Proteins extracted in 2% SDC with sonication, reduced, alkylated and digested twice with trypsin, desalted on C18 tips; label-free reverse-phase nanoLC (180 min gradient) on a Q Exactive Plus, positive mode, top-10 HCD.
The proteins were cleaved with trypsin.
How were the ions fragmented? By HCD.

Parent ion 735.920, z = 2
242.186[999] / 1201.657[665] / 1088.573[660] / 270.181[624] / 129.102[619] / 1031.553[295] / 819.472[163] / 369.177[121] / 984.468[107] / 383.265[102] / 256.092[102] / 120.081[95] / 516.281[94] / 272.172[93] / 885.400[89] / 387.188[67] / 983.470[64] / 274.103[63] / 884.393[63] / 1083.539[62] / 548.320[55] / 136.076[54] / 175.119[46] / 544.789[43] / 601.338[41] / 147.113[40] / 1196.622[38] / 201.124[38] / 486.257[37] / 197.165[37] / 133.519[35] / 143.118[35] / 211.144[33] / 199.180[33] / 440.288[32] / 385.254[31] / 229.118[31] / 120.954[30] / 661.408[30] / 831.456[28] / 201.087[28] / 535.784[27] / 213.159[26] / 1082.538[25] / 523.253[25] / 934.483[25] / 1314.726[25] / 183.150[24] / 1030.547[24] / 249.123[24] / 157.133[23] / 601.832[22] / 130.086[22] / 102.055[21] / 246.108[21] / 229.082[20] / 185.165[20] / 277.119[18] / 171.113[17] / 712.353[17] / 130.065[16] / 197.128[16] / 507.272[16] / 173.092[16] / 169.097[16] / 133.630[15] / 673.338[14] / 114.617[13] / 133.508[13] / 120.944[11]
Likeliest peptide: (cam)-VIIGPDGTIYLPR
Posterior probability: 70%
Not ruled out: none found
Neutral mass: 1469.825 Da
Fragment ions:
129.102 a1
136.076 imm(Y)
143.118 int(IG-28)
171.113 int(IG)
175.119 y1
183.150 int(LP-28)
211.144 int(LP)
242.186 a2
256.092 int(DGT-18)
270.181 b2
272.172 y2
274.103 int(DGT)
383.265 b3
385.254 y3
387.188 int(DGTI)
440.288 b4
507.272 y9-18(2+)
516.281 y9(2+)
535.784 y10-18(2+)
544.789 y10(2+)
548.320 y4
601.338 y11(2+)
661.408 y5
819.472 y7
1031.553 y9
1088.573 y10
1201.657 y11
1314.726 y12